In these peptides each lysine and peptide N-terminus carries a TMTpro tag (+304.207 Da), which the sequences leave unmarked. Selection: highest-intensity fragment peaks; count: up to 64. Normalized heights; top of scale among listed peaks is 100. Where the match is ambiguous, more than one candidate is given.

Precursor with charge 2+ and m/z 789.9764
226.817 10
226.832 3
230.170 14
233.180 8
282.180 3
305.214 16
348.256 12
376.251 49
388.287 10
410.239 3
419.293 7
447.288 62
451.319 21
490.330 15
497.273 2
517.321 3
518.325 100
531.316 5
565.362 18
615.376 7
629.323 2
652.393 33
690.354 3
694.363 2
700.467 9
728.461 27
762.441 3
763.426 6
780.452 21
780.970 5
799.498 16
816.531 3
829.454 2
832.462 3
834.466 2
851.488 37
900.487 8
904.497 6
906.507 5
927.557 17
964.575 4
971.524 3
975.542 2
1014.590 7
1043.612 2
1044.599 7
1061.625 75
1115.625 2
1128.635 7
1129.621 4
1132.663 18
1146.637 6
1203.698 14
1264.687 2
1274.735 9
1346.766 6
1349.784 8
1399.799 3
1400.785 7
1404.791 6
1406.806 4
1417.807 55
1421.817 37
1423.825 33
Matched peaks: 282.180 int(API), 305.214 whole tag, 348.256 a1, 376.251 b1, 410.239 int(PIAQ), 419.293 a2, 447.288 b2, 451.319 y1, 490.330 a3, 497.273 int(PIAQS), 518.325 b3, 531.316 y7++, 565.362 y2, 615.376 b4, 652.393 y3, 700.467 a5, 728.461 b5, 762.441 y4-H2O, 763.426 y4-NH3, 780.452 y4, 780.970 precursor-H2O++, 799.498 b6, 834.466 y5-NH3, 851.488 y5, 927.557 b7, 964.575 y6, 1014.590 b8, 1043.612 y7-H2O, 1044.599 y7-NH3, 1061.625 y7, 1128.635 b9, 1132.663 y8, 1203.698 y9
Peptide call: AAAPIAQSNK
Confidence: 0.99
Formula: C57[13C]14H121N15[15N]4O20 | Calculated monoisotopic mass: 1577.9386 Da | Precursor error: -0.2 ppm | Share of listed intensity explained: 70% | Organism: Bdellovibrio bacteriovorus | Stretches of unproven order: none

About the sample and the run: This one is from Bdellovibrio bacteriovorus HD100. Sample details: strain: HD100 and K-12 MG1655; material: cell pellet; genotype: wild type; medium: Ca/HEPES buffer. The peptides result from digestion with trypsin. Data acquired on Orbitrap Fusion Lumos.